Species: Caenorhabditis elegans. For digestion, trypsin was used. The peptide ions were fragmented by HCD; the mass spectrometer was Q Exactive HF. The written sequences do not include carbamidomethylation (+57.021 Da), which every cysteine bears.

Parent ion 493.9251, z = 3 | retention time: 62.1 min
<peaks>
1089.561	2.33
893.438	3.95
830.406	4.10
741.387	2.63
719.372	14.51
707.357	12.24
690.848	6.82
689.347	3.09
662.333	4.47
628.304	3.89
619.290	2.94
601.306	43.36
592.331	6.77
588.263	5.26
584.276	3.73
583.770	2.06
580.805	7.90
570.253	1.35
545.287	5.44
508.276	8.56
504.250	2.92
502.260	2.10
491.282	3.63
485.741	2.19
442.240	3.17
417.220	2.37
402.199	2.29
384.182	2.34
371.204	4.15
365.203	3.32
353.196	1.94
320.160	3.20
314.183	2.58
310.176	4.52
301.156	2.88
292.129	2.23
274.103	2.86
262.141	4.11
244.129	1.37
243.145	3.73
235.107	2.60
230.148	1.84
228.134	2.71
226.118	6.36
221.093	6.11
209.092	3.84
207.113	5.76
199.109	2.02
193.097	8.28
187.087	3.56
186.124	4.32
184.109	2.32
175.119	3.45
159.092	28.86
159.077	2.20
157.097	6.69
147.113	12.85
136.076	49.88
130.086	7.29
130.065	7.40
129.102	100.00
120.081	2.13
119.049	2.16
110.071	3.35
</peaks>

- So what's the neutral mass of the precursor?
  (m/z − 1.00728) × 3 = 1478.753 Da.

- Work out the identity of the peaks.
  147.113 [y1], 310.176 [y2], 508.276 [y4], 719.372 [y6], 1089.561 [y10], 545.287 [y10++], 580.805 [y11++], 662.333 [y12++], 690.848 [y13++], 157.097 [b2], 320.160 [b3], 130.086 [y1-NH3], 830.406 [y7-NH3], 129.102 [a2], 186.124 [GK internal], 193.097 [GY-CO internal], 199.109 [PT internal], 207.113 [YA-CO internal], 221.093 [GY internal], 226.118 [QP internal], 235.107 [YA internal], 243.145 [GGK internal], 292.129 [GYA internal], 314.183 [GKQ internal], 371.204 [GGKQ internal], 136.076 [imm(Y)]

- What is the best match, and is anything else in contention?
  {"VGYAGGKQPNPTYK": 0.99}

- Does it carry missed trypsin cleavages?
  missed=1; after K7.